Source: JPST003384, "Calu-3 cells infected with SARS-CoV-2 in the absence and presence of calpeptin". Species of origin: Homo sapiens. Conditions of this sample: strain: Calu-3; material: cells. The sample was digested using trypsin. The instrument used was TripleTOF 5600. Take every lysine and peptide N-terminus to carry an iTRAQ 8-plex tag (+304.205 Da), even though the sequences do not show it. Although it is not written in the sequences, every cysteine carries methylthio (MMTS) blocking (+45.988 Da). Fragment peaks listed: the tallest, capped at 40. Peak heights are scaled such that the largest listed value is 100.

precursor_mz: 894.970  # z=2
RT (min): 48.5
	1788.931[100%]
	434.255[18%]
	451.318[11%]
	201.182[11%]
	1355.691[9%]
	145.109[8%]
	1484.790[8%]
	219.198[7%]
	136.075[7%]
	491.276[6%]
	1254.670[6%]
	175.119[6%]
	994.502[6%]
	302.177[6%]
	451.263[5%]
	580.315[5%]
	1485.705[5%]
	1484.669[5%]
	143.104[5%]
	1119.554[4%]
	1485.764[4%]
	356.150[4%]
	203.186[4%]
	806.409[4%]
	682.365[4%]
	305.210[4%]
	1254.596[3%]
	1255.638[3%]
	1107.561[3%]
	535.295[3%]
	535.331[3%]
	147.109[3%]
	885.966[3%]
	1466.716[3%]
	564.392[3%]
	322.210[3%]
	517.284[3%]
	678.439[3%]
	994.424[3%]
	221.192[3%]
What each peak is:
* 136.075 = Imm-Y
* 175.119 = y1
* 305.210 = intact tag
* 434.255 = b1
* 451.263 = y3
* 517.284 = b2-H2O
* 535.295 = b2
* 580.315 = y4
* 682.365 = b3
* 806.409 = y6
* 885.966 = precursor-H2O(2+)
* 994.502 = y8
* 1107.561 = y9
* 1355.691 = y11
* 1788.931 = precursor
Putative peptide: ETFLTSPEELYR, high, 99%
Molecular formula: C74[13C]7H125N18[15N]O26
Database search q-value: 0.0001
Protein: Activator of 90 kDa heat shock protein ATPase homolog 1 (AHSA1, O95433)
Protein's organism: Homo sapiens